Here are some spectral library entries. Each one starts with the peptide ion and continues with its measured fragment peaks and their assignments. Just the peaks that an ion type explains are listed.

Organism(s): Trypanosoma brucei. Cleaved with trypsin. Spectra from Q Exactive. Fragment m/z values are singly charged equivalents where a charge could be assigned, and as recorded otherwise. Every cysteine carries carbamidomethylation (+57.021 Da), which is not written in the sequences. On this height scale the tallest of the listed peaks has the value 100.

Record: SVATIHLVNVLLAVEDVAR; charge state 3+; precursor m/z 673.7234
```text
102.056 , 20.1 = imm E
110.072 , 27.0 = imm H
159.113 , 8.1 = a2
175.119 , 81.0 = y1
187.108 , 8.1 = b2
240.135 , 8.2 = b3-H2O
345.227 , 12.9 = y3
460.252 , 12.3 = y4
589.295 , 40.6 = y5
688.362 , 39.3 = y6
759.400 , 100.0 = y7
821.491 , 14.0 = b8
872.485 , 87.7 = y8
935.524 , 20.7 = b9
1034.599 , 62.4 = b10
```
Probability correct: 99%